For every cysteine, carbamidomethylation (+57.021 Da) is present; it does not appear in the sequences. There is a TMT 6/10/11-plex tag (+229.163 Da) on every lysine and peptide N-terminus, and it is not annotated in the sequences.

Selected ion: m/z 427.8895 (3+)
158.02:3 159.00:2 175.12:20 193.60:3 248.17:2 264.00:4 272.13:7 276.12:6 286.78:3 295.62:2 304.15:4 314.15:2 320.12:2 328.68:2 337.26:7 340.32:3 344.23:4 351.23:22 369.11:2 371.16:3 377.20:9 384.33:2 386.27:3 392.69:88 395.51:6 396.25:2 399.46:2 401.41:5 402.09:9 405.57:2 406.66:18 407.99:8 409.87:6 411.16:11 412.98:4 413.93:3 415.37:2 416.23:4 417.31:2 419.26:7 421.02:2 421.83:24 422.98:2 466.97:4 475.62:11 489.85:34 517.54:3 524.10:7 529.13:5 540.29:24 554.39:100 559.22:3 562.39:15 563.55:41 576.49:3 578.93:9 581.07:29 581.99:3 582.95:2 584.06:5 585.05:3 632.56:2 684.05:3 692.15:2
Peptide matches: {"RWEGGYER": "confident, 99%"}
Modified residues: only the fixed ones
Formula: C54[13C]4H85N16[15N]O16
Precursor error: +0.2 ppm
Source protein: General transcription factor IIH subunit 2 (Gtf2h2, Q9JIB4)
Residues: 10-17
Taxon: Mus musculus
Residues the ladder does not order: W2-E3
What each peak is:
158.02 3 ?
159.00 2 ?
175.12 20 y1
193.60 3 ?
248.17 2 ?
264.00 4 ?
272.13 7 ?
276.12 6 ?
286.78 3 ?
295.62 2 ?
304.15 4 y2
314.15 2 ?
320.12 2 ?
328.68 2 ?
337.26 7 ?
340.32 3 ?
344.23 4 ?
351.23 22 b3^2+
369.11 2 ?
371.16 3 ?
377.20 9 ?
384.33 2 ?
386.27 3 b1
392.69 88 ?
395.51 6 ?
396.25 2 ?
399.46 2 ?
401.41 5 ?
402.09 9 ?
405.57 2 ?
406.66 18 ?
407.99 8 b5^2+
409.87 6 ?
411.16 11 ?
412.98 4 ?
413.93 3 ?
415.37 2 ?
416.23 4 ?
417.31 2 ?
419.26 7 ?
421.02 2 ?
421.83 24 p-H2O^3+
422.98 2 ?
466.97 4 y3
475.62 11 ?
489.85 34 b6^2+
517.54 3 ?
524.10 7 y4
529.13 5 ?
540.29 24 ?
554.39 100 b7^2+
559.22 3 ?
562.39 15 ?
563.55 41 ?
576.49 3 ?
578.93 9 ?
581.07 29 y5
581.99 3 y5 13C
582.95 2 ?
584.06 5 ?
585.05 3 ?
632.56 2 ?
684.05 3 ?
692.15 2 ?

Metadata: This one is from Mus musculus. The digesting enzyme was trypsin. Frag. method: CID. Fragment masses are of low resolution, good to about 0.5 m/z.